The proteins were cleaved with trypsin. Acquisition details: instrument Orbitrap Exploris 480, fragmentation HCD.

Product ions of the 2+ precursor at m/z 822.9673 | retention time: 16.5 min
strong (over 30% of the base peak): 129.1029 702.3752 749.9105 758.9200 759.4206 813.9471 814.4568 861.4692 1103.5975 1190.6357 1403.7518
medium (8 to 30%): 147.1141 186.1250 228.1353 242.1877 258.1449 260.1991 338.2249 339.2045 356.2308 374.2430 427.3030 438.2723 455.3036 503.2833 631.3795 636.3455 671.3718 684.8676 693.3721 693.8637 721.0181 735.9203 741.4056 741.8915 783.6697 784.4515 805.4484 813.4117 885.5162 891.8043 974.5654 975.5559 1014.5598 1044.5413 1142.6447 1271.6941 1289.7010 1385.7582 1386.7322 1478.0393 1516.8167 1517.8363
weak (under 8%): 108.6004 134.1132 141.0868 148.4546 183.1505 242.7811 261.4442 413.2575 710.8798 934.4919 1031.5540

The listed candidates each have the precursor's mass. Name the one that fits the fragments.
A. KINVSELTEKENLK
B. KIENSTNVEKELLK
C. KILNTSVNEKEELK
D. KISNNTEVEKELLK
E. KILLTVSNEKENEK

A. Matched fragment ions of the b and y series: 26 for A, 9 for B, 9 for C, 9 for D and 7 for E.

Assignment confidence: 99%
Fragment annotation: 1190.6357 is y10, 129.1029 is y1-H2O, 814.4568 is prec-NH3 2+, 1403.7518 is y12, 702.3752 is y12 2+, 813.9471 is prec-H2O 2+, 861.4692 is y7, 749.9105 is b13 2+, 759.4206 is y13 2+ isotope, 758.9200 is y13 2+, 1103.5975 is y9, 974.5654 is y8, 1289.7010 is y11, 455.3036 is b4, 427.3030 is a4, 693.3721 is b12 2+, 631.3795 is y5, 503.2833 is y4, 693.8637 is y12-NH3 2+, 671.3718 is b6, 885.5162 is b8, 147.1141 is y1, 242.1877 is b2, 1014.5598 is b9, 374.2430 is y3, 339.2045 is b3-NH3, 356.2308 is b3, 260.1991 is y2, 1386.7322 is y12-NH3, 1516.8167 is y13, 784.4515 is b7, 438.2723 is b4-NH3, 1271.6941 is b11, 684.8676 is b12-NH3 2+, 636.3455 is b11 2+, 741.4056 is b13-NH3 2+, 1385.7582 is b12, 228.1353 is internal IN, 1142.6447 is b10, 258.1449 is internal EK, 338.2249 is b3-H2O